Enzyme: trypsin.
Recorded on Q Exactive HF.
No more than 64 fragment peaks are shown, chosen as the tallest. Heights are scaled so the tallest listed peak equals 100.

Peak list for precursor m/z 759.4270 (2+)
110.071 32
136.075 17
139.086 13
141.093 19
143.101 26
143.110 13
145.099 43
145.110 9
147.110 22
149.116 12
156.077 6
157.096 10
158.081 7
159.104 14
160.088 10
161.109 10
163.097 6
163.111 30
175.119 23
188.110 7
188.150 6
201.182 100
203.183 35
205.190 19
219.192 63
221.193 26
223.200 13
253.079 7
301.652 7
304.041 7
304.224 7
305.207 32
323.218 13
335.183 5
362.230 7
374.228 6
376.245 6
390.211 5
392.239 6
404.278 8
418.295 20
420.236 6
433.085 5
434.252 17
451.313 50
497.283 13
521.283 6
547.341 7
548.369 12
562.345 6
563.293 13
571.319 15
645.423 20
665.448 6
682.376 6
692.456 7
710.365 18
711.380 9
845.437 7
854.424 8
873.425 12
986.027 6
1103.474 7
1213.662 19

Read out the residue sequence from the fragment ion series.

The precursor at m/z 759.4270 with charge 2+ has a neutral mass of 1516.839 Da.

Take water plus a proton (19.018) as the start and read the y series from the C-terminus:
y1 451.313: +432.295 = K(+304.21)
y2 548.369: +97.056 = P
y3 645.423: +97.054 = P
The gap from the last y ion to the whole peptide (MH+) is 872.42, which corresponds to an unread stretch

We read the b series from the N-terminus, starting from a proton (1.007):
b1 434.252: +433.245 = E with the terminal +304.21
b2 563.293: +129.041 = E
b3 710.365: +147.072 = F
b4 873.425: +163.060 = Y
From the last b ion up to MH+ less water: 626.41 = an unread stretch

Calculated mass 1516.839 Da; matched peptide [+304.2054]-EEFYPPK[+304.2054].

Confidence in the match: firm
Assigned peaks: 451.313 is y1; 645.423 is y3; 710.365 is b3; 136.075 is Imm-Y; 434.252 is b1; 563.293 is b2; 873.425 is b4; 548.369 is y2; 682.376 is a3